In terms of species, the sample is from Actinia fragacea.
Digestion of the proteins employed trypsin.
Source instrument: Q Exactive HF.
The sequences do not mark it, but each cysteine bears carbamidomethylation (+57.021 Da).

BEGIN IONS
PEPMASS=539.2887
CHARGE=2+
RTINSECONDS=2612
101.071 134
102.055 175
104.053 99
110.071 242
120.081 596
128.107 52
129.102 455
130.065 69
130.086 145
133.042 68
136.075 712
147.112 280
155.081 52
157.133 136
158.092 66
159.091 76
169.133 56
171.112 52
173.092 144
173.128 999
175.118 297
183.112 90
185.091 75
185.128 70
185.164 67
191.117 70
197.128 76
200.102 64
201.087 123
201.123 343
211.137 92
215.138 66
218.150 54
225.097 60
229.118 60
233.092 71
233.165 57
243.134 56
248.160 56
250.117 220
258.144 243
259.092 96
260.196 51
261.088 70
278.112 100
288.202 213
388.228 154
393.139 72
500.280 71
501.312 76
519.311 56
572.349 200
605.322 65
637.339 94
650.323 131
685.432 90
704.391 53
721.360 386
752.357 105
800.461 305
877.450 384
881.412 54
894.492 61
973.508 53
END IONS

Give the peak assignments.
120.081 [F immonium]; 158.092 [y1-NH3]; 173.128 [a2]; 175.118 [y1]; 183.112 [b2-H2O]; 201.123 [b2]; 258.144 [b3]; 388.228 [y3]; 650.323 [y5]; 721.360 [y6]; 877.450 [y8]; 973.508 [y9-NH3]

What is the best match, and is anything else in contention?
SLGVAFDNVR
Reliability: almost certain